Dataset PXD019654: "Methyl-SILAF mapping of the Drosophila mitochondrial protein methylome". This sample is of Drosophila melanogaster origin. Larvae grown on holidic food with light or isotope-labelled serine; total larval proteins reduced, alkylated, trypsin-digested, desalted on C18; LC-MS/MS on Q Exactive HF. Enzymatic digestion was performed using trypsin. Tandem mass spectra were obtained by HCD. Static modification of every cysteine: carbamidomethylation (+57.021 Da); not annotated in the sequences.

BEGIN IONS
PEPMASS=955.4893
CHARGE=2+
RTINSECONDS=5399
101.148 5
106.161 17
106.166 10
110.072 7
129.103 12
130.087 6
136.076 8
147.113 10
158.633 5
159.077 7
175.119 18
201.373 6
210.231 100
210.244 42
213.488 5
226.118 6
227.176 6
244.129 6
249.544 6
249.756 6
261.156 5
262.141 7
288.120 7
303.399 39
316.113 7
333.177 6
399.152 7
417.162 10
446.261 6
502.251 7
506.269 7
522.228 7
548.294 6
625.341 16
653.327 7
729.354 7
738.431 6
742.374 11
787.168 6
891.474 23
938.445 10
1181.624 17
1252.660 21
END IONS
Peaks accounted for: y1+ +K at 147.11 | y2+ +N at 261.16 | y5+ +NHL at 625.34 | y6+ +I at 738.43 | y10+ at 1181.62 | y11+ +A at 1252.66 | b2+ +TG at 159.08 | b3+ +E at 288.12 | b4+ +E at 417.16 | b7+ +LQA at 729.35 | y1-H2O+ at 129.10 | y1-NH3+ at 130.09 | y2-NH3+ at 244.13 | b4-H2O+ at 399.15 | GEE internal at 316.11 | H immonium at 110.07
Leading candidate: TGEELQAAEDKINHLNK (confidence 99%)
Modifications: none
Formula: C80H132N24O30